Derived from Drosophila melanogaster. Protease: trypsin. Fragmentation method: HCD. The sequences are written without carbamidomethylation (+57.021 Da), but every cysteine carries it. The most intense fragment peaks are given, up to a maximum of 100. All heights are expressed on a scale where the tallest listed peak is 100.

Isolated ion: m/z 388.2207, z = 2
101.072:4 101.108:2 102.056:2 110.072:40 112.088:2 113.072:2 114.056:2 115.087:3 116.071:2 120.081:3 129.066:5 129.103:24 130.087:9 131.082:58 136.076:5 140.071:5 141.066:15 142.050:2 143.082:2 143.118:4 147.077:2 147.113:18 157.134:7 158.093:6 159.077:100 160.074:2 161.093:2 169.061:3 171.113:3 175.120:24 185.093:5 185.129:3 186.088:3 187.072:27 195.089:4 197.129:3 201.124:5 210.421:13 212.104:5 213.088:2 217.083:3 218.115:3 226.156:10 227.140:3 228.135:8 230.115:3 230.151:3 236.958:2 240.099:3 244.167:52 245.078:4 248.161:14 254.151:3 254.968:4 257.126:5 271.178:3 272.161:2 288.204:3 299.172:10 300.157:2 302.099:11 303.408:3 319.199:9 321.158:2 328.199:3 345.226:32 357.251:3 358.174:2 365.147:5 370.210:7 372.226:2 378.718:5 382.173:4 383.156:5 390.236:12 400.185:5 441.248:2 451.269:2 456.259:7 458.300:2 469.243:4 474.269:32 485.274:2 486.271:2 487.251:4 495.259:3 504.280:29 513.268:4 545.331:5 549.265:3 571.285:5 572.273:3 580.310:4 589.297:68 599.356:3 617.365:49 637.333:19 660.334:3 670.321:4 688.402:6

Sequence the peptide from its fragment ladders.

The precursor is at m/z 388.2207, its charge is 2+, and its neutral mass is 774.427 Da.

We read the y series from the C-terminus, starting from water plus a proton (19.018):
y1 147.113: +128.095 = K
y2 248.161: +101.048 = T
y3 319.199: +71.038 = A
y4 390.236: +71.037 = A
y5 504.280: +114.044 = N
y6 617.365: +113.085 = L/I
y7 688.402: +71.037 = A
Spacing between the final y ion and MH+: 87.03 = S

b series, N-terminal end first, starting from the mass of a proton (1.007):
b2 159.077: +158.070 = a gap (could be A + S, or G + T, in either order)
b3 272.161: +113.084 = L/I

With a calculated mass of 774.424 Da, SALNAATK is the matched peptide. Note that the steps do not separate L from I.

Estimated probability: 99%
What each peak is: b2 159.08, a2 131.08, a3 244.17, y6 617.37, y5 504.28, y1-H2O 129.10, y1 147.11, b2-H2O 141.07, y2 248.16, y4 390.24, ALN internal 299.17, y3 319.20, y1-NH3 130.09, LN internal 228.14, ALNA internal 370.21, AL-CO internal 157.13, y7 688.40, NA-CO internal 158.09, NAA internal 257.13, y5-NH3 487.25, NA internal 186.09, y2-H2O 230.15, y6-H2O 599.36, b3-H2O 254.15, AL internal 185.13, AA-CO internal 115.09, AA internal 143.08, y5-H2O 486.27, b3 272.16, NAAT internal 358.17, immonium K 101.11, y4-H2O 372.23